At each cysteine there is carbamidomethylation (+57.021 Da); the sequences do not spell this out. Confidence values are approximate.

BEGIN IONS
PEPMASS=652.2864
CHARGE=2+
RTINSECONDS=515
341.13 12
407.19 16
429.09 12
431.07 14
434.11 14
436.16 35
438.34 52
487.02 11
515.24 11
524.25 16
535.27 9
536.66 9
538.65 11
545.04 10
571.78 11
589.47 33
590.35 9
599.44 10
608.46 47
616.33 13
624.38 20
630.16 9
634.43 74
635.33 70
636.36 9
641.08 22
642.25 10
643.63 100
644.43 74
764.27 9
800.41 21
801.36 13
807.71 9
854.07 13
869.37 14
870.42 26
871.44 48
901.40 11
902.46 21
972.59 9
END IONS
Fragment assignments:
mz,ion
436.16,y3+
535.27,y4+
800.41,y6+
901.40,y7+
972.59,y8+
515.24,y9++
641.08,b6+
487.02,y8++ or b5-NH3+
643.63,p-H2O++
642.25,b6+ 13C
801.36,y6+ 13C
Suggested sequence: CNGATHQVTCR (almost certain, 99%)
Monoisotopic mass: 1302.5557 Da
Error: +1.9 ppm
Bond coverage: 7 of 10
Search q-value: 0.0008
Source protein: IgGFc-binding protein (FCGBP, Q9Y6R7)
Species: Homo sapiens
Measured neutral mass: 1302.558 Da
Specificity: one end was not made by the enzyme
Stretches of unproven order: C1-N2, T9-R11

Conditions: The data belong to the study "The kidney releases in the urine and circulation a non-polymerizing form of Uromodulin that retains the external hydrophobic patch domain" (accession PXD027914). Sample: Homo sapiens. Sample conditions: method: Orbitrap Fusion Lumos, trypsin digest, CID. The enzyme used for digestion was trypsin. Peptides were fragmented with CID. Fragment tolerance: 0.5 m/z.